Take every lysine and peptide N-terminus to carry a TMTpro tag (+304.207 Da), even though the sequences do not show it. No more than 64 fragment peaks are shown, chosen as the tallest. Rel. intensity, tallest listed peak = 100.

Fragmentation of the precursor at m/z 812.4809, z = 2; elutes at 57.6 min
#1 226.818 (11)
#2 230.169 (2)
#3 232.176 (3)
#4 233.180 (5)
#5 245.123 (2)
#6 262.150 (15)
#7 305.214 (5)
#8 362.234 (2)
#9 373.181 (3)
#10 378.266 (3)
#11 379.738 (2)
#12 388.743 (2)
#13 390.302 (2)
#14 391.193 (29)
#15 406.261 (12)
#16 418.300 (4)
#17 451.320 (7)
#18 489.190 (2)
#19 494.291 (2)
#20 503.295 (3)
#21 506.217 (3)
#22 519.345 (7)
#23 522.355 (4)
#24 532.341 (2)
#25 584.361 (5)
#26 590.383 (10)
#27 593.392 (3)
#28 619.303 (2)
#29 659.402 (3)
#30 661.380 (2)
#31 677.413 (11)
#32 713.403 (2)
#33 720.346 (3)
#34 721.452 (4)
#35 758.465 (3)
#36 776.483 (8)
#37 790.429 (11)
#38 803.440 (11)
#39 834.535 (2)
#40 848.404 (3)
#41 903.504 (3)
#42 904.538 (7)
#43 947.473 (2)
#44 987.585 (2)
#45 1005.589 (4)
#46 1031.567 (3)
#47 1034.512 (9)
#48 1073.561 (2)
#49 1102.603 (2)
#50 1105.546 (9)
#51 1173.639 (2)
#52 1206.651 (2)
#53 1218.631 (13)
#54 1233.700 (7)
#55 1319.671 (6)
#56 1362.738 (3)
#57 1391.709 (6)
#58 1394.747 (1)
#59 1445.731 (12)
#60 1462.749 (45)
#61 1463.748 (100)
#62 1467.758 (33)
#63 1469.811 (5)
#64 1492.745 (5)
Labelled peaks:
* 790.429 = b4
* 451.320 = y1
* 305.214 = intact tag
* 418.300 = b1
* 721.452 = y4
* 522.355 = y2
* 1031.567 = b6
* 593.392 = y3
* 903.504 = b5
* 1173.639 = b8
* 1102.603 = b7
* 390.302 = a1
* 532.341 = b2
* 1206.651 = y8
* 834.535 = y5
* 661.380 = b3
Candidates, best first:
1. INEEIQAAK 0.90
Intensity explained: 12% | Cleavages seen: 8 of 8 | Protein: Methionine--tRNA ligase (metG, Q6MMA3) | Protein's organism: Bdellovibrio bacteriovorus | Measured neutral mass: 1622.947 Da | Order not fixed by the main ion series: none
Probably co-isolated: TLASVQTLDESR (2+), giving y2 262.150, y3 391.193, y4 506.217, b2 519.345, b3 590.383, y5 619.303, b4 677.413, y6 720.346, b5 776.483, y7 848.404, b6 904.538, y8 947.473, b7 1005.589, y9 1034.512, y10 1105.546, y11 1218.631, b9 1233.700, b10 1362.738

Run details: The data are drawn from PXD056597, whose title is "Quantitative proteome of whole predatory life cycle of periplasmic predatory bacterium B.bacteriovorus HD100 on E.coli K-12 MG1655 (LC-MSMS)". Species sampled: Bdellovibrio bacteriovorus HD100. Recorded for this sample: strain: HD100 and K-12 MG1655; material: cell pellet; genotype: wild type; medium: Ca/HEPES buffer. The protease here was trypsin. Analysis was carried out on Orbitrap Fusion Lumos.